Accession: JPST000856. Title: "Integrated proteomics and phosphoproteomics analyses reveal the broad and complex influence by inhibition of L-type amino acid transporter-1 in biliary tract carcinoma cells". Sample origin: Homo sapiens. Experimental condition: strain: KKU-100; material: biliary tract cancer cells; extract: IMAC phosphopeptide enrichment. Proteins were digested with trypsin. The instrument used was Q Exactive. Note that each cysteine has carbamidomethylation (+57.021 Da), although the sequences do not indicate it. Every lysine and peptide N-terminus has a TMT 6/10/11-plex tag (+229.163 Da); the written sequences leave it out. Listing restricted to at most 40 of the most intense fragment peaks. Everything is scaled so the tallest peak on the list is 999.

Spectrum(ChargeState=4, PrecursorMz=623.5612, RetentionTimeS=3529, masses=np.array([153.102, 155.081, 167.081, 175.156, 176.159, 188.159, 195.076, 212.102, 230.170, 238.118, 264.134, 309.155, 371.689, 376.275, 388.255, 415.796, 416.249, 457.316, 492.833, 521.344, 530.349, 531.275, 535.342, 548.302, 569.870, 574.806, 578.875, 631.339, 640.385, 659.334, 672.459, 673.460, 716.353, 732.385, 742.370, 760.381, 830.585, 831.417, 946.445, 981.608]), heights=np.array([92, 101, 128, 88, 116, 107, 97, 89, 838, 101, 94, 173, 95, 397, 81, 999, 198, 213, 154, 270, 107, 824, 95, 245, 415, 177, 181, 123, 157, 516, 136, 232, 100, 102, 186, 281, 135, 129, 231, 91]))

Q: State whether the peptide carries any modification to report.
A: Yes. To report: phosphorylation on T8 and phosphorylation on T12.

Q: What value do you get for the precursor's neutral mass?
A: 2490.216 Da, where the mass equals 4 times (m/z − 1.00728).

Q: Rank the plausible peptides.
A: WDQTADQT[Phospho]PGAT[Phospho]PKK (confidence 0.99)

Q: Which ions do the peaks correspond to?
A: 155.08 [internal-PG] | 230.17 [cleaved tag] | 376.28 [y1] | 388.26 [a1] | 415.80 [y3++] | 416.25 [b1] | 457.32 [y4-H3PO4++] | 492.83 [y5-H3PO4++] | 521.34 [y6-H3PO4++] | 531.28 [b2] | 569.87 [y7-H3PO4++] | 631.34 [a3] | 659.33 [b3] | 732.39 [a4] | 742.37 [b4-H2O] | 760.38 [b4] | 830.59 [y3] | 831.42 [b5] | 946.45 [b6]